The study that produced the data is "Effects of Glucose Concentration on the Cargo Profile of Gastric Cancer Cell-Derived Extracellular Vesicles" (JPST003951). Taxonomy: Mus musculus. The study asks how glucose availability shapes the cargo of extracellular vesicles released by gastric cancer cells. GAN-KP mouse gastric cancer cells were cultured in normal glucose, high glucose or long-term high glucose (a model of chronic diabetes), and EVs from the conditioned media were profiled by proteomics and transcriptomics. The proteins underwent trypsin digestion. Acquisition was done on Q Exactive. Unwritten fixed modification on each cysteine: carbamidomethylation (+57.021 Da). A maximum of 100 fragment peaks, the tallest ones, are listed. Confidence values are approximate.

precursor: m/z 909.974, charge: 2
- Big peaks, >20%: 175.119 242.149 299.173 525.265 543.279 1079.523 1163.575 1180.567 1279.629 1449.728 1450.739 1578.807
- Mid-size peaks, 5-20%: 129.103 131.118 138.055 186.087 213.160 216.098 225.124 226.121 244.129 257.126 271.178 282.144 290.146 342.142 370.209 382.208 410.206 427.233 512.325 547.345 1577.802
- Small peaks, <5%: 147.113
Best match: LQQGIVTSTTQQMIDR
Match confidence: 99%
Modified residues: none; Theoretical neutral mass: 1817.9305 Da; Bonds covered: 8 of 15; Protein: F-actin-uncapping protein LRRC16A (Carmil1, Q6EDY6); Location: 682-697; Order not fixed by the main ion series: L1-Q2, S8-I14
Labelled peaks:
175.119: y1
186.087: int(QG)
213.160: int(IV)
225.124: b2-17
242.149: b2
257.126: int(QQ)
290.146: y2
299.173: int(QGI)
370.209: b3
410.206: b4-17
427.233: b4
1079.523: y9
1180.567: y10
1279.629: y11
1449.728: y13
1450.739: y13 M+1
1577.802: y14